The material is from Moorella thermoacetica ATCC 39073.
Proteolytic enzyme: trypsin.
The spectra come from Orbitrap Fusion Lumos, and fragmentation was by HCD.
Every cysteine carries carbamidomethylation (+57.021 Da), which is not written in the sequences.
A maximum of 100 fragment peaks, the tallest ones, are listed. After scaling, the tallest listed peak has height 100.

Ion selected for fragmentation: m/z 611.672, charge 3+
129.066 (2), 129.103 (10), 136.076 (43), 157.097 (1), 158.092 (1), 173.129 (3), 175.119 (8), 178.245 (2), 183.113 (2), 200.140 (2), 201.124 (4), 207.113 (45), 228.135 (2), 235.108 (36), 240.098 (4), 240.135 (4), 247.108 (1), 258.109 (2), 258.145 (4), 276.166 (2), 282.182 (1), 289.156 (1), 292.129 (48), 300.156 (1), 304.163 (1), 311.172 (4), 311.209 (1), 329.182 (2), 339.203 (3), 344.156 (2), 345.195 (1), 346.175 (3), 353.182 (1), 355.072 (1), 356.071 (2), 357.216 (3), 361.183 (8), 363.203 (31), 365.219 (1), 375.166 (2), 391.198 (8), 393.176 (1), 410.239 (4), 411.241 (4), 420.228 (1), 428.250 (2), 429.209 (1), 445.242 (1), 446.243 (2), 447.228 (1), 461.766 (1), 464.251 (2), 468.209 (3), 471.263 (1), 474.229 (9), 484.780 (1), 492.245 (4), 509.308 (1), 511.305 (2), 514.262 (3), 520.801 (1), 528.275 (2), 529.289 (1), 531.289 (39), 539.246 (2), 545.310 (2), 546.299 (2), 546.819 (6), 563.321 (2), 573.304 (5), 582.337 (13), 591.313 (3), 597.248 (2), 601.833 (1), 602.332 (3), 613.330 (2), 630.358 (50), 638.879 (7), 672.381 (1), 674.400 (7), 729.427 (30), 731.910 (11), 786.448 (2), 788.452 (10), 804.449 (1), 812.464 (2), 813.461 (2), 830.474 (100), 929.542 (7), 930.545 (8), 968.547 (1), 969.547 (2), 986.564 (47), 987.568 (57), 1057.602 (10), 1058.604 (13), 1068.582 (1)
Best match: EQLDALAAVTPPRPAAGR (99%)
Chemical formula: C79H133N25O25; Calculated mass: 1831.9904 Da; Share of listed intensity explained: 10%; Bond coverage: 11 of 17; Taxon: Moorella thermoacetica; Measured neutral mass: 1831.994 Da; Residues whose order the peaks leave open: E1-Q2, P11-R13, P14-G17
Assignments:
175.119 y1
471.263 y5
411.241 y8(2+)
461.766 y9(2+)
511.305 y10(2+)
546.819 y11(2+)
582.337 y12(2+)
638.879 y13(2+)
674.400 y14(2+)
731.910 y15(2+)
788.452 y16(2+)
258.109 b2
158.092 y1-NH3
804.449 y8-NH3
240.098 b2-H2O
353.182 b3-H2O
468.209 b4-H2O
539.246 b5-H2O
Probable co-eluting peptide: YAGVTVVGLGER, charge 2, m/z 610.84; its peaks: b2 235.108, b3 292.129, y2 304.163, y3 361.183, b4 391.198, b5 492.245, y5 531.289, b6 591.313, y6 630.358, y7 729.427, y8 830.474, y9 929.542, y10 986.564, y11 1057.602